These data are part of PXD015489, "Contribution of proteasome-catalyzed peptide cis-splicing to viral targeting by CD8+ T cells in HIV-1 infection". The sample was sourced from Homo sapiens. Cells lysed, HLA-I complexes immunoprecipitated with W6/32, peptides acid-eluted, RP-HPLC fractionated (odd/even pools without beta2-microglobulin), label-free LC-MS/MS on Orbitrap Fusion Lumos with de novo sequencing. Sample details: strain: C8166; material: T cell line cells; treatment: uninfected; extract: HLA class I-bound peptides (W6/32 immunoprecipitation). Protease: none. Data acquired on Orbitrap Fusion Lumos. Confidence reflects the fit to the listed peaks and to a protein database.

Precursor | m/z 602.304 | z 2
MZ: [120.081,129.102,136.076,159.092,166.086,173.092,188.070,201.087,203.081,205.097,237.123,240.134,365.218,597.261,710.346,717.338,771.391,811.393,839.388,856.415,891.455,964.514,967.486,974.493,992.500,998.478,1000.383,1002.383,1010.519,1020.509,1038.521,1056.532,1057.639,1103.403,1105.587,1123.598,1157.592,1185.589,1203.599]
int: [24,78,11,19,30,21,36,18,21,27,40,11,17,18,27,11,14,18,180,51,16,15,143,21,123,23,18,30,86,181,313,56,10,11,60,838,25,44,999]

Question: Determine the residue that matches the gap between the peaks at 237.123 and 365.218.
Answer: Gap: 128.095 | Match: lysine (K) | Residue mass: 128.095

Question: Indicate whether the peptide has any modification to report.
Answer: Yes, namely cyclisation to pyroglutamate on the N-terminus.

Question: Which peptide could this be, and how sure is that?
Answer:
#1 [-17.0265]-QEAERLEKAF (0.99)

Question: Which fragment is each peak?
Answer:
120.081,immonium F
166.086,y1
237.123,y2
365.218,y3
597.261,b5
710.346,b6
811.393,a7
839.388,b7
967.486,b8
1010.519,a9
1020.509,b9-H2O
1038.521,b9
1203.599,p

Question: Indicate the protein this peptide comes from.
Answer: Centriole and centriolar satellite protein OFD1 (OFD1, O75665), residues 640 to 649.

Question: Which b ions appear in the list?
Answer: b5, b6, b7, b8 and b9.

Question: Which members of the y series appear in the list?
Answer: y1, y2 and y3.

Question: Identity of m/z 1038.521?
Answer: The identity of the m/z 1038.521 peak is b9: the first 9 residues (QEAERLEKA), charge 1+.